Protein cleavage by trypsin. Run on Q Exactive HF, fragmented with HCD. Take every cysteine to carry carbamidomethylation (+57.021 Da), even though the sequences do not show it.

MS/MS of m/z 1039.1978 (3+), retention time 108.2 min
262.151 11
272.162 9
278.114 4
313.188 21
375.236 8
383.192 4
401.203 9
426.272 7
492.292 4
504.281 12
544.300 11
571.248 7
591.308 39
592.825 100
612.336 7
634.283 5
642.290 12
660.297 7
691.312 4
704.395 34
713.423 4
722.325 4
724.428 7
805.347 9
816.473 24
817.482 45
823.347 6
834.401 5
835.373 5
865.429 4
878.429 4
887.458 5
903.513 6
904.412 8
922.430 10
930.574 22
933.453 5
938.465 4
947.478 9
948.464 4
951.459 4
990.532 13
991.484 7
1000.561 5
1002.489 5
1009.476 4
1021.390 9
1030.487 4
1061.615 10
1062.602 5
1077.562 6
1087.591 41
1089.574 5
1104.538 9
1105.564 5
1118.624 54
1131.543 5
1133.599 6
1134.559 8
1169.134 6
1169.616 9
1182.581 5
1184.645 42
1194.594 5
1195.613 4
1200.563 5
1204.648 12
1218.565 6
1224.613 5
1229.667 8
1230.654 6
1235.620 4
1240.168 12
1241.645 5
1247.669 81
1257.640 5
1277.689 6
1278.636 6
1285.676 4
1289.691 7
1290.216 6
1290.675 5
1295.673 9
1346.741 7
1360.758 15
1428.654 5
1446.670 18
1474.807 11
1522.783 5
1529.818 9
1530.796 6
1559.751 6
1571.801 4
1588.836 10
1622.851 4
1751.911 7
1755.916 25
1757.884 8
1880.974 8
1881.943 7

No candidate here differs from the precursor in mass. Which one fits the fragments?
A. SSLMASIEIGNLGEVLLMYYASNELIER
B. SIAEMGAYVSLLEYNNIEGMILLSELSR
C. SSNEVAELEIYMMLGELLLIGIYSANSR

The answer is B, SIAEMGAYVSLLEYNNIEGMILLSELSR. How many b and y ions does each candidate match? 0 for A, 21 for B and 2 for C.

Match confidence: 0.99
Fragment ions:
  262.151 y2
  375.236 y3
  504.281 y4
  591.308 y5
  704.395 y6
  817.482 y7
  930.574 y8
  1061.615 y9
  1118.624 y10
  1247.669 y11
  1360.758 y12
  1474.807 y13
  1588.836 y14
  1751.911 y15
  1880.974 y16
  272.162 b3
  401.203 b4
  660.297 b7
  922.430 b9
  1009.476 b10
  1235.620 b12
  1229.667 y11-H2O
  1230.654 y11-NH3
  1571.801 y14-NH3
  383.192 b4-H2O
  571.248 b6-H2O
  642.290 b7-H2O
  805.347 b8-H2O
  904.412 b9-H2O
  1104.538 b11-H2O
  278.114 internal-YN